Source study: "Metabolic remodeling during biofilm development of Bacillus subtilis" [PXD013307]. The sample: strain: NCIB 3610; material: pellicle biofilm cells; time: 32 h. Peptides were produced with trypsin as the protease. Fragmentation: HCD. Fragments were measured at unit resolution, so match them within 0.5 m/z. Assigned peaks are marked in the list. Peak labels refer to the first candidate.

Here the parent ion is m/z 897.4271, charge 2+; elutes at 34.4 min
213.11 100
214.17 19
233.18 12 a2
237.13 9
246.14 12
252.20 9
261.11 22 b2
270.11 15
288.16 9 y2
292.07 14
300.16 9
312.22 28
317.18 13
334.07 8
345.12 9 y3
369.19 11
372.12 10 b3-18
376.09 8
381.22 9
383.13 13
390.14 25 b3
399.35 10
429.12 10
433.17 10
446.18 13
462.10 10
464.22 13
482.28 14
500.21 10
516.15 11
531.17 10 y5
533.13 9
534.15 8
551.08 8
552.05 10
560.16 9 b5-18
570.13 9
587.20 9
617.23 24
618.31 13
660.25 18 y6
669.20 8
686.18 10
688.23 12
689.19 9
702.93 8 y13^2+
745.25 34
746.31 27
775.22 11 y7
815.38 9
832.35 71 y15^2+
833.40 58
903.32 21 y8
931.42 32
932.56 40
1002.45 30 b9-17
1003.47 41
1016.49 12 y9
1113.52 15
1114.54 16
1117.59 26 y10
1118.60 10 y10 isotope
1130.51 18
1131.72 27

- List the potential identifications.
  MEEMGVTIKDEGEGLR - 0.99

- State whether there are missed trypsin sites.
  Missed sites: 1, after K9.

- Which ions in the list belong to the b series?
  b2 and b3.

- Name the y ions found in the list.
  y2, y3, y5, y6, y7, y8, y9, y10, y13 and y15.

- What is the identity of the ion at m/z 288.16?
  Assignment for m/z 288.16: y2, i.e. the last 2 residues (LR), charge 1+.